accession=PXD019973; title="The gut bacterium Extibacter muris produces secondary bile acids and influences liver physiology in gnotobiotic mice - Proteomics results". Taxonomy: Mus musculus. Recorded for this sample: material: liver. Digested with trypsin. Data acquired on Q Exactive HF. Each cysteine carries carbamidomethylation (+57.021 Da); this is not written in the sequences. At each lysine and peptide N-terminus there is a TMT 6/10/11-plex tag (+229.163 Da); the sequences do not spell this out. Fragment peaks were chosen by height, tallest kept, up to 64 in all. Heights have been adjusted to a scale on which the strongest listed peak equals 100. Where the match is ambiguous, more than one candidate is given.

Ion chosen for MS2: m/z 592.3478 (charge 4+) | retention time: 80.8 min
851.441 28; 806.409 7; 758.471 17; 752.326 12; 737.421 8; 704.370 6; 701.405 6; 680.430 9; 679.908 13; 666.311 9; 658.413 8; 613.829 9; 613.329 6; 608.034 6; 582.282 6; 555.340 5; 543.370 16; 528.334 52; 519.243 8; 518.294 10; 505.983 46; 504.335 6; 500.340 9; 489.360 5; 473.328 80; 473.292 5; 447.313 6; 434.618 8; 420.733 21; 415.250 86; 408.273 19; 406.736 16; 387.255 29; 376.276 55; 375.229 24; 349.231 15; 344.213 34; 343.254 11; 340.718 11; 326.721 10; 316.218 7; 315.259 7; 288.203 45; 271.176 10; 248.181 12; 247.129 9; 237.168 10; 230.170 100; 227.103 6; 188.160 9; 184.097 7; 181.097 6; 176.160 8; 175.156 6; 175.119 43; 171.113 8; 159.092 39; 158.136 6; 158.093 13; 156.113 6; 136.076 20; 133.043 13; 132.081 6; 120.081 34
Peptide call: LKDKEVDFWTELR
Reliability: 99%
Elemental formula: C101[13C]12H179N22[15N]3O29
Calculated mass: 2365.3614 Da
Precursor mass error: +0.3 ppm
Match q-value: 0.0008
Protein: Liver carboxylesterase 1 (Ces1, Q8VCC2)
Observed mass: 2365.362 Da
Order not shown by the fragments: K2-D3, K4-E5, V6-D7, T10-E11
Annotation:
- y1 +R, 175.119
- y2 +L, 288.203
- y4 +TE, 518.294
- y5 +W, 704.370
- y6 +F, 851.441
- b1 +L, 343.254
- b3(2+) +KD, 408.273
- b5(3+) +KE, 434.618
- b7(2+) +VD, 758.471
- b7(3+), 505.983
- y1-NH3, 158.093
- y2-NH3, 271.176
- a1, 315.259
- internal DKEV, 701.405
- immonium F, 120.081
- immonium W, 159.092
- intact tag, 230.170